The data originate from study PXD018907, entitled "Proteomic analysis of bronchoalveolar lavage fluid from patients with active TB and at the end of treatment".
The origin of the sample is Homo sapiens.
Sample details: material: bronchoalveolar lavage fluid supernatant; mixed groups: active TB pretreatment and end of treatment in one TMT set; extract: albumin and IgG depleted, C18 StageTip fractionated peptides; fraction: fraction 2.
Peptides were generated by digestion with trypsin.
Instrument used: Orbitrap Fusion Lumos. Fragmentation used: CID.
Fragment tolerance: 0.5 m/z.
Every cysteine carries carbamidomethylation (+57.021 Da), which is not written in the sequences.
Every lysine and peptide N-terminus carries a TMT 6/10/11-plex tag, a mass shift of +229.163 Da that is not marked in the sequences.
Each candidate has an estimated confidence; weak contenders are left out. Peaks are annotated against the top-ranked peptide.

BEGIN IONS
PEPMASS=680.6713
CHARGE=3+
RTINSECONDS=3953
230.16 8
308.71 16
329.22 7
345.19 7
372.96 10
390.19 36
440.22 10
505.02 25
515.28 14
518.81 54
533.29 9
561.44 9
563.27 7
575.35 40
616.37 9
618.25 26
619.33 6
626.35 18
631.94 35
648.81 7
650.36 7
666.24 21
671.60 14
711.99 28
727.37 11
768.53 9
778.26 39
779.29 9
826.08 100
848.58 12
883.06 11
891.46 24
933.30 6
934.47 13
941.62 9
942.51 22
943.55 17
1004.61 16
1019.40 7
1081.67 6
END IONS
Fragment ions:
308.71,b(3)++
345.19,b(1)+
372.96,b(4)++ or y(3)-NH3+
390.19,y(3)+
505.02,y(4)+
518.81,b(6)++
575.35,b(7)++
616.37,b(3)+
618.25,y(5)+
619.33,y(5)+ iso1
631.94,b(8)++
648.81,y(10)++
711.99,b(9)++
727.37,b(4)-NH3+
768.53,b(10)++
778.26,y(6)+
779.29,y(6)+ iso1
826.08,b(11)++
848.58,y(13)++
883.06,b(12)++
891.46,y(7)+
933.30,b(13)++
1004.61,y(8)+
1019.40,b(6)-NH3+
Peptide: DRDQYELLCLDNTR
Conf.: 0.99
Also possible: -
PTMs: only the fixed ones
Elemental formula: C82[13C]4H139N24[15N]O30S
Precursor mass error: -1.2 ppm
Explained intensity: 74%
Backbone bonds with an ion: 11 of 13
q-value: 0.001
Source protein: Serotransferrin (TF, P02787)
Location: 238-251
Cleavage: one end was not made by the enzyme